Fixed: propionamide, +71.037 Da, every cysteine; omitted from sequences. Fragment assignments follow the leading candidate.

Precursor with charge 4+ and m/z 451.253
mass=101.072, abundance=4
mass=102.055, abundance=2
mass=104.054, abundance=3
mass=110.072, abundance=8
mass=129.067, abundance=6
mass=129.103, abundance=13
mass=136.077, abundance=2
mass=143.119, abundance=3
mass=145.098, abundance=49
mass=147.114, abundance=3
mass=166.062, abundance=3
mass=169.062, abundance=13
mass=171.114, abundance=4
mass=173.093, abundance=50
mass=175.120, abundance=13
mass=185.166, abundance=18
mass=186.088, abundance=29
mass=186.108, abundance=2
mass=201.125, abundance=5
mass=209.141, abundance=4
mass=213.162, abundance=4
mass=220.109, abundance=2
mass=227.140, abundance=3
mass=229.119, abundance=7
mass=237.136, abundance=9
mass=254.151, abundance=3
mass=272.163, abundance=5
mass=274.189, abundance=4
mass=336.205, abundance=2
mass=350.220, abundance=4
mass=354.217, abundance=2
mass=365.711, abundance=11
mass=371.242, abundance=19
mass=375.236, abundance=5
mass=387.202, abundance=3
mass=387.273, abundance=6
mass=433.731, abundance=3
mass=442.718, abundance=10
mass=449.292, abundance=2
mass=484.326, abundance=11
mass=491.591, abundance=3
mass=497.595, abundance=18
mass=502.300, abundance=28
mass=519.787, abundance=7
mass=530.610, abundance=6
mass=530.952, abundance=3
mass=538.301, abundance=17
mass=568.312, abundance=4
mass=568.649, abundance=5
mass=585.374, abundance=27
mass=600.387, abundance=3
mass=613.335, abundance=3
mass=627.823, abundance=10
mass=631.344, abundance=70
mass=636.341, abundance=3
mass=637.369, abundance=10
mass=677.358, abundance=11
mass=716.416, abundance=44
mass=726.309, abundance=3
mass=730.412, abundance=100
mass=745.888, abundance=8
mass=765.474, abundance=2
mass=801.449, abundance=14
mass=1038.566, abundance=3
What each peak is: 185.17 is a2, 497.60 is y13^3, 538.30 is y4, 175.12 is y1, 677.36 is y12^2, 627.82 is y11^2, 637.37 is y5, 110.07 is imm H, 745.89 is y13^2, 519.79 is y9^2, 530.61 is y14^3, 568.65 is y15^3 M+1, 375.24 is y3, 350.22 is int(LVH), 213.16 is b2, 568.31 is y15^3, 274.19 is y2, 1038.57 is y9, 449.29 is b4, 336.21 is int(VHV), 102.06 is imm E, 765.47 is y6, 136.08 is imm Y
Leading candidate: VLVHVSETGDKVYTVR, probability 0.99
Formula: C80H132N22O25; Theoretical neutral mass: 1800.9734 Da; Explained intensity: 22%; Precursor neutral mass: 1800.983 Da; Order not shown by the fragments: S6-E7, T8-D10

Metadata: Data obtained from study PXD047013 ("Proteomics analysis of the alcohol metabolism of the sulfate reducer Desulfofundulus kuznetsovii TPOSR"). The biological material was derived from Desulfofundulus sp. TPOSR. Sample conditions: strain: TPOSR (DSM 110707); genome: GCF_011393055.1; material: cells; treatment: lactate (20 mM) as electron donor; time: mid-exponential phase. enzyme=trypsin. Fragmentation: HCD; instrument: Orbitrap Exploris 480.